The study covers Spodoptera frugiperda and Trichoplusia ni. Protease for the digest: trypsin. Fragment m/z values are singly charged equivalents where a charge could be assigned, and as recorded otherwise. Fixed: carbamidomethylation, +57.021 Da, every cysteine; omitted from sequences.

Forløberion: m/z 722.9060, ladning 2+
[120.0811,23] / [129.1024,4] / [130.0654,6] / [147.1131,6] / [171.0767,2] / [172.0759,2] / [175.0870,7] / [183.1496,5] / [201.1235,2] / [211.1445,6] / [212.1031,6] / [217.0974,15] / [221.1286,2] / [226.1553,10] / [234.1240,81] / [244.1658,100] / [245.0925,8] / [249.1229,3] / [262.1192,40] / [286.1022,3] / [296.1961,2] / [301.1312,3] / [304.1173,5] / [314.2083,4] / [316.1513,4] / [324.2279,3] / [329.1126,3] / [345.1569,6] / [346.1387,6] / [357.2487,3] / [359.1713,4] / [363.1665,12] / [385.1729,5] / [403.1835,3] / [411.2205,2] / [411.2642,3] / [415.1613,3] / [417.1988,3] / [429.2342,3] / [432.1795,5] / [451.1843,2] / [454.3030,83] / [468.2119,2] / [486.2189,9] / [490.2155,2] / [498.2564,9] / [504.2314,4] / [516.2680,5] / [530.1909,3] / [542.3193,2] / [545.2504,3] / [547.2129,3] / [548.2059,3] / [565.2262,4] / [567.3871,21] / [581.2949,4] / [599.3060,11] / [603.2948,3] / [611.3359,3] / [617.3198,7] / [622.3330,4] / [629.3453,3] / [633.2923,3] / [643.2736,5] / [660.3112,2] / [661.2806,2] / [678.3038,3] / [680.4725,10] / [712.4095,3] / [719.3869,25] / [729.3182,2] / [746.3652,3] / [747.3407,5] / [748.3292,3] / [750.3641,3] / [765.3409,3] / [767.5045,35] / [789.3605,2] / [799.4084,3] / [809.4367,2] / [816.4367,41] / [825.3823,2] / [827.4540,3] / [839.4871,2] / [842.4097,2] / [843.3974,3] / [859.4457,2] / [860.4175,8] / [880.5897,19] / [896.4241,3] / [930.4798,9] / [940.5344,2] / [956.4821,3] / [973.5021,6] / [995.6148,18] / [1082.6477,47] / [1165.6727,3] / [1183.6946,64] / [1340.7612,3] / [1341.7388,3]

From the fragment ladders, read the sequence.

From precursor m/z 722.9060 and charge 2+, the neutral mass comes to 1443.797 Da.

Beginning at water plus a proton (19.018), read the y ions from the C-terminus:
y1 147.1131: +128.0953 = K
y2 244.1658: +97.0527 = P
y3 357.2487: +113.0829 = L/I
y4 454.3030: +97.0543 = P
y5 567.3871: +113.0841 = L/I
y6 680.4725: +113.0854 = L/I
y7 767.5045: +87.0320 = S
y8 880.5897: +113.0852 = L/I
y9 995.6148: +115.0251 = D
y10 1082.6477: +87.0329 = S
y11 1183.6946: +101.0469 = T
MH+ - last y ion: 261.11 = a gap consistent with F + N

b series, read from the N-terminus, beginning at a proton (1.007):
b2 262.1192: +261.1119 = a gap consistent with F + N
b3 363.1665: +101.0473 = T
b5 565.2262: +202.0597 = a gap consistent with A + M, or D + S
b6 678.3038: +113.0776 = L/I
b7 765.3409: +87.0371 = S

Putting the steps together: <gap 261.1119>TSDLSLLPLPK. This is not a full sequence. Read L as L or I.

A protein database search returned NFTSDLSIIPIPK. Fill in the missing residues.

NF accounts for the 261.1119 gap (calc. 261.111).
Calculated mass 1443.797 Da; observed 1443.797 Da.

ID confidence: 0.99
Fragment matches: 147.1131 y1, 244.1658 y2, 357.2487 y3, 454.3030 y4, 567.3871 y5, 680.4725 y6, 767.5045 y7, 880.5897 y8, 995.6148 y9, 1082.6477 y10, 1183.6946 y11, 262.1192 b2, 363.1665 b3, 565.2262 b5, 678.3038 b6, 765.3409 b7, 129.1024 y1-H2O, 226.1553 y2-H2O, 245.0925 b2-NH3, 345.1569 b3-H2O, 346.1387 b3-NH3, 547.2129 b5-H2O, 661.2806 b6-NH3, 860.4175 b8-H2O, 973.5021 b9-H2O, 234.1240 a2, 183.1496 IP-CO internal, 201.1235 LS internal, 211.1445 IP internal, 221.1286 FT-CO internal, 249.1229 FT internal, 296.1961 LSI-H2O internal, 314.2083 LSI internal, 316.1513 SDL internal, 324.2279 IIP internal, 403.1835 SDLS internal, 411.2642 SIIP internal, 417.1988 TSDL internal, 429.2342 DLSI internal, 451.1843 FTSD internal, 120.0811 Imm-F